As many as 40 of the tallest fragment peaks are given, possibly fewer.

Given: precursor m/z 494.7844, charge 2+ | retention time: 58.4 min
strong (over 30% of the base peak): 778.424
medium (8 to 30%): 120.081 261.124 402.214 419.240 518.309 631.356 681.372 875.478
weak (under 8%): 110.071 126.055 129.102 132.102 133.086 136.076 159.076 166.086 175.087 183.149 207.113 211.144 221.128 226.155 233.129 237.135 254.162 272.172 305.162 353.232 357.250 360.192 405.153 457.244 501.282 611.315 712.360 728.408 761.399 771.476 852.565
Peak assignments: 166.086 [y1 +F], 419.240 [y3 +PR], 518.309 [y4 +V], 681.372 [y5 +Y], 778.424 [y6 +P], 875.478 [y7 +P], 211.144 [b2 +IP], 305.162 [y2-NH3], 402.214 [y3-NH3], 501.282 [y4-NH3], 761.399 [y6-NH3], 183.149 [a2], 233.129 [internal-PY-CO], 254.162 [internal-PR], 261.124 [internal-PY], 353.232 [internal-VPR], 360.192 [internal-PYV], 457.244 [internal-PPYV], 120.081 [imm. F], 136.076 [imm. Y]
Top hit: IPPYVPRF 99%
Modifications: none; Chemical formula: C50H73N11O10; Theoretical neutral mass: 987.5542 Da; Matched intensity: 79%; Bond coverage: 6 of 7; From protein: Epidermal growth factor receptor kinase substrate 8 (EPS8, Q12929); Location: 426-433; Species: Homo sapiens; Neutral mass: 987.554 Da; Residues whose order the peaks leave open: P6-R7

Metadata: The sample is from Homo sapiens. Conditions of this sample: material: lung tumor tissue; clinical group: non-small cell lung carcinoma; extract: MHC class I immunoprecipitation (W6/32), eluted peptides. No protease was used to prepare these peptides. MS/MS acquired on orbitrap.